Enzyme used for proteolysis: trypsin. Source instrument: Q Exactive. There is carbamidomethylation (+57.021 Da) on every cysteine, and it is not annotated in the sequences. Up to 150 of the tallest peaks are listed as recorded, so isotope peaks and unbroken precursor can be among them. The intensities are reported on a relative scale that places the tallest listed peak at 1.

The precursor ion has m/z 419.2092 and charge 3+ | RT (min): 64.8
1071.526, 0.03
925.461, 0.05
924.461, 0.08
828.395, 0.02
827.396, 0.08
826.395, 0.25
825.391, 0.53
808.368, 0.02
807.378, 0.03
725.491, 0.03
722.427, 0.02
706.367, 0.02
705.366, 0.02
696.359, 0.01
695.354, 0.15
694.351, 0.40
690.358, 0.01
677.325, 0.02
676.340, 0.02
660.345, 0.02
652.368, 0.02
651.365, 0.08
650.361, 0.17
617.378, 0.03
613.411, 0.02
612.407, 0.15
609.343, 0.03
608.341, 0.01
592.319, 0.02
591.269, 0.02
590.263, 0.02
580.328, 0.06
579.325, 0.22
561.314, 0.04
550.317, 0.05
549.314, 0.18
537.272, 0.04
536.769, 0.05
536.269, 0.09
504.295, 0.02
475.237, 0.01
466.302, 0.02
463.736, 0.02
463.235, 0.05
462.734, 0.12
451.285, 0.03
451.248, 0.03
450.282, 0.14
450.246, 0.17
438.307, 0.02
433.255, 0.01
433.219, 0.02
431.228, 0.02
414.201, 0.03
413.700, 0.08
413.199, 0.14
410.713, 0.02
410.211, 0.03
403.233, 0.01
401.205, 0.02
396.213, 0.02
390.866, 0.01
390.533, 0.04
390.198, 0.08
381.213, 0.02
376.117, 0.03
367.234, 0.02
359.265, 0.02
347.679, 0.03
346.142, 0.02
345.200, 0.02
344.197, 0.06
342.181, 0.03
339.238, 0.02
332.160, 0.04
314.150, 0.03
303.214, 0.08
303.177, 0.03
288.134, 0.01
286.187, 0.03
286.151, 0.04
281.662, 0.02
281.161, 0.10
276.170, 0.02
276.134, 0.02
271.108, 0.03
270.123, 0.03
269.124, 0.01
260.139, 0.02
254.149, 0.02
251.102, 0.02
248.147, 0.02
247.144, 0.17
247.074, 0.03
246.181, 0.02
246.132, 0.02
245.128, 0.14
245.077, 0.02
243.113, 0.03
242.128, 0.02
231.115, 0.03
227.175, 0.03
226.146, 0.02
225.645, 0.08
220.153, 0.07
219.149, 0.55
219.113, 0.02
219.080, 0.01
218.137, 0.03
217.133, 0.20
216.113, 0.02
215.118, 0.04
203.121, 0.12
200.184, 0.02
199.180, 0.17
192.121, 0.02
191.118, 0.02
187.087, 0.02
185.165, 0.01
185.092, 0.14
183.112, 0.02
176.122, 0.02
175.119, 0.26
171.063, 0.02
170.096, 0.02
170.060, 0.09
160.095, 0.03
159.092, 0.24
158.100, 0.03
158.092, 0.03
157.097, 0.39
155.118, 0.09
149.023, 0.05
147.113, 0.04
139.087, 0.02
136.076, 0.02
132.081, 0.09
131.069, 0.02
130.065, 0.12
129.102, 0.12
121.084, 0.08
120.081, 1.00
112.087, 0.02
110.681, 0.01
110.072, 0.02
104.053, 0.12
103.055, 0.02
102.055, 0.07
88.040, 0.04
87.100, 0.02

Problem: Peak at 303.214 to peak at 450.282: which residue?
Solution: It works out to 147.068, which fits phenylalanine (F) (residue mass 147.068).

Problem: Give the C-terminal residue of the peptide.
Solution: Arginine [R].

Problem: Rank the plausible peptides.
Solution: SPFVMDEFKR
How sure: 99%
Close rivals: none close

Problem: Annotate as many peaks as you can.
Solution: 88.040 -> immonium D, 102.055 -> immonium E, 104.053 -> immonium M, 112.087 -> immonium R-NH3, 120.081 -> immonium F, 121.084 -> immonium F+i, 157.097 -> a2, 158.092 -> y1-NH3, 158.100 -> a2+i, 175.119 -> y1, 176.122 -> y1+i, 185.092 -> b2, 203.121 -> internal VM-CO, 217.133 -> y3-NH3²⁺, 219.080 -> internal MD-CO, 219.149 -> internal FV-CO, 220.153 -> internal FV-CO+i, 225.645 -> y3²⁺, 226.146 -> y3²⁺+i, 231.115 -> internal VM, 245.077 -> internal DE, 245.128 -> internal PF, 246.132 -> internal PF+i, 247.074 -> internal MD, 247.144 -> internal FV, 248.147 -> internal FV+i, 276.170 -> internal FK, 281.161 -> y4-H2O²⁺, 281.662 -> y4-H2O²⁺+i, 286.187 -> y2-NH3, 303.214 -> y2, 314.150 -> b3-H2O, 332.160 -> b3, 344.197 -> internal PFV, 345.200 -> internal PFV+i, 346.142 -> internal VMD, 347.679 -> y5²⁺, 376.117 -> internal MDE, 390.198 -> y9³⁺, 390.533 -> y9³⁺+i, 390.866 -> y9³⁺+2i, 403.233 -> a4, 413.199 -> y6²⁺, 413.700 -> y6²⁺+i, 414.201 -> y6²⁺+2i, 431.228 -> b4, 433.255 -> y3-NH3, 450.282 -> y3, 451.285 -> y3+i, 462.734 -> y7²⁺, 463.235 -> y7²⁺+i, 463.736 -> y7²⁺+2i, 475.237 -> internal PFVM, 536.269 -> y8²⁺, 536.769 -> y8²⁺+i, 537.272 -> y8²⁺+2i, 561.314 -> y4-H2O, 579.325 -> y4, 580.328 -> y4+i, 590.263 -> internal PFVMD, 676.340 -> y5-H2O, 677.325 -> y5-NH3, 694.351 -> y5, 695.354 -> y5+i, 696.359 -> y5+2i, 807.378 -> y6-H2O, 808.368 -> y6-NH3, 825.391 -> y6, 826.395 -> y6+i, 827.396 -> y6+2i, 828.395 -> y6+3i, 924.461 -> y7, 925.461 -> y7+i, 1071.526 -> y8